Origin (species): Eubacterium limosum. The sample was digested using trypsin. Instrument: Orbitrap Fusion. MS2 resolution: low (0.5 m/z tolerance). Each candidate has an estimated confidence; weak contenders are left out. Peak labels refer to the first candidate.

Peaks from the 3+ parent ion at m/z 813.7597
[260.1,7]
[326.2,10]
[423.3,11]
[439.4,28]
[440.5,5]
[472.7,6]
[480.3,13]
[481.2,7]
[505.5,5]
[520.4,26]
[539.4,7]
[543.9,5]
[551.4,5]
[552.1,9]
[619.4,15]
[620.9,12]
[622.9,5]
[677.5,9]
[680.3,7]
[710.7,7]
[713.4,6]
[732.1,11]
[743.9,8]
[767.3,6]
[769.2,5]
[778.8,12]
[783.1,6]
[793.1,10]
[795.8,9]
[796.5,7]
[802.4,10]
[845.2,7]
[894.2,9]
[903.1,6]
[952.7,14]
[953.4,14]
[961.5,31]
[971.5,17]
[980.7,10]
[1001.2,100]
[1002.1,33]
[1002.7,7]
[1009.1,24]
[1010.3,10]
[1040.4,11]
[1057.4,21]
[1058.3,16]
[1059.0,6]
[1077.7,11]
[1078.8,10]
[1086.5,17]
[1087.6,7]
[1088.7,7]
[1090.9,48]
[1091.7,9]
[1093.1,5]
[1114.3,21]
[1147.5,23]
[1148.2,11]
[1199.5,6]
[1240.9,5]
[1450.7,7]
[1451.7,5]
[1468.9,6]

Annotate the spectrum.
1001.2 y(17)^2; 1090.9 b(19)^2; 439.4 b(4); 1009.1 b(18)^2; 1147.5 b(20)^2; 1057.4 y(18)^2; 1114.3 y(19)^2; 1086.5 y(9); 971.5 y(8); 952.7 y(16)^2; 480.3 y(4); 620.9 b(11)^2; 1077.7 b(10); 423.3 y(3); 980.7 b(17)^2; 802.4 y(13)^2; 326.2 b(3); 677.5 b(12)^2; 1087.6 y(9)+i; 680.3 y(6); 539.4 b(10)^2; 1468.9 b(13); 1199.5 y(10); 440.5 b(4)+i; 551.4 y(5); 543.9 y(9)^2; 1240.9 b(11)

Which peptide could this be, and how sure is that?
VLIIPATQQIYLDC[+57.0215]MEAGYLK
Confidence: 99%

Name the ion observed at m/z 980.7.
That peak, m/z 980.7, is b(17)^2: the first 17 residues (VLIIPATQQIYLDCMEA), charge 2+.

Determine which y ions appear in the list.
y3, y4, y5, y6, y8, y9, y10, y13, y16, y17, y18 and y19.

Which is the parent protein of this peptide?
3-isopropylmalate dehydratase large subunit (leuC, A0ABT5UQS7), residues 327 to 347 (not unique: other genes encoding it, 1).